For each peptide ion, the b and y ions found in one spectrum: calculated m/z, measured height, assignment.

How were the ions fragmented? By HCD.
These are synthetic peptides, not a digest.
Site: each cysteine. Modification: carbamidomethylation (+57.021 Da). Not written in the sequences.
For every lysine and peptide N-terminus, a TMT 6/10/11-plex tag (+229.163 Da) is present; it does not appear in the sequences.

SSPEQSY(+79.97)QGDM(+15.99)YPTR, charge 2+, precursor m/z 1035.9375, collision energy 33
175.12, 350 "y1"
317.20, 440 "b1"
373.22, 490 "y3"
404.23, 1000 "b2"
536.28, 330 "y4"
630.33, 350 "b4"
683.32, 690 "y5"
758.39, 290 "b5"
845.42, 150 "b6"
877.84, 70 "y14²⁺"
983.43, 100 "y8"
1088.45, 110 "b7"
1216.51, 110 "b8"
1226.45, 100 "y9"
1273.53, 100 "b9"
1388.56, 450 "b10"
1667.64, 200 "y13"

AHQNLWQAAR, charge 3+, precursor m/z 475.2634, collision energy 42
175.12, 510 "y1"
219.64, 270 "b2²⁺"
246.16, 110 "y2"
283.67, 500 "b3²⁺"
301.21, 800 "b1"
317.19, 240 "y3"
340.69, 430 "b4²⁺"
397.23, 30 "b5²⁺"
438.27, 1000 "b2"
445.25, 410 "y4"
490.27, 10 "b6²⁺"
566.32, 140 "b3"
631.33, 350 "y5"
680.37, 120 "b4"
744.42, 80 "y6"
793.45, 20 "b5"
858.46, 40 "y7"

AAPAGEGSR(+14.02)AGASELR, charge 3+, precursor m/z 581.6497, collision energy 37
175.12, 260 "y1"
288.20, 650 "y2"
301.21, 130 "b1"
372.24, 220 "b2"
417.25, 10 "y3"
504.28, 30 "y4"
509.28, 290 "y10²⁺"
520.79, 50 "b9²⁺"
540.33, 80 "b4"
575.31, 30 "y5"
584.82, 20 "b11²⁺"
597.36, 100 "b5"
620.34, 50 "b12²⁺"
632.34, 120 "y6"
663.85, 130 "b13²⁺"
686.35, 240 "y14²⁺"
703.37, 180 "y7"
721.87, 160 "y15²⁺"
726.40, 110 "b6"
728.37, 1000 "b14²⁺"
783.42, 40 "b7"
784.92, 180 "b15²⁺"
870.45, 60 "b8"

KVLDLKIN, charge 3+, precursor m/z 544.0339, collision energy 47
133.06, 60 "y1"
246.14, 20 "y2"
294.22, 260 "b1²⁺"
343.75, 200 "b2²⁺"
400.29, 120 "b3²⁺"
457.81, 1000 "b4²⁺"
514.35, 110 "b5²⁺"
587.43, 170 "b1"
603.40, 70 "y3"
686.50, 80 "b2"
716.49, 120 "y4"
799.58, 30 "b3"
831.51, 40 "y5"
914.61, 270 "b4"
944.60, 20 "y6"
1027.69, 40 "b5"
1043.67, 40 "y7"